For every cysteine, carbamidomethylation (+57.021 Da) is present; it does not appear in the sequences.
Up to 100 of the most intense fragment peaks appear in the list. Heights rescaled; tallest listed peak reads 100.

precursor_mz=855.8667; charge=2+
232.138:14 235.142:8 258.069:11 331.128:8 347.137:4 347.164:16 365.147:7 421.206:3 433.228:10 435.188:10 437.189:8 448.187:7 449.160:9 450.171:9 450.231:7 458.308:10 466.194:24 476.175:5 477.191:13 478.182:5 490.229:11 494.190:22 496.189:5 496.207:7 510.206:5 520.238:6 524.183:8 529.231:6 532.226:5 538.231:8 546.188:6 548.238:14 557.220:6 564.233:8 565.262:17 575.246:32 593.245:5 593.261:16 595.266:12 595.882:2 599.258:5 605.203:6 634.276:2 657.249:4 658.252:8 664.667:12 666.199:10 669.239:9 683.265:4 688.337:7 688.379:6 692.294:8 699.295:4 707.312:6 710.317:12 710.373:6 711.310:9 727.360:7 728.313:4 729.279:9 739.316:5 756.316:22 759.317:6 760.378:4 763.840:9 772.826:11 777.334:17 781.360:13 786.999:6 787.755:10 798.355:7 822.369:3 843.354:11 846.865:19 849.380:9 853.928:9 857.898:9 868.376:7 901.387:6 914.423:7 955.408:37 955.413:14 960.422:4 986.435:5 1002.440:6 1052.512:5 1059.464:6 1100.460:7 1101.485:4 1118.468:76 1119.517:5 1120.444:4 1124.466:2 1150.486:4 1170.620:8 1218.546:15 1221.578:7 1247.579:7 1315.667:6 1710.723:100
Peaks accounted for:
y2	232.138
y3	347.164
y6	710.317
y7	781.360
y8	868.376
y9	955.413
y10	1118.468
b4	331.128
b5	494.190
b6	593.261
b7	756.316
b8	843.354
y6-H2O	692.294
y10-H2O	1100.460
b5-H2O	476.175
b6-H2O	575.246
a5	466.194
a6	565.262
p-H2O 2+	846.865
p	1710.723
internal N(deam)GYV	435.188
Candidates, best first:
#1 TGN(deam)GYVYSSAFTDDGR (highly likely, 95%)
Calculated monoisotopic mass: 1709.7169 Da
Share of listed intensity explained: 44%
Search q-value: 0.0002
Observed mass: 1709.719 Da

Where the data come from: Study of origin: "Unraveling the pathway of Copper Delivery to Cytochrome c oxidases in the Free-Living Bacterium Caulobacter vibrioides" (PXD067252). Organism(s): Caulobacter vibrioides NA1000. Sample conditions: strain: NA1000; material: whole cells. Digestion protease: trypsin. Mass spectrometer: timsTOF Pro.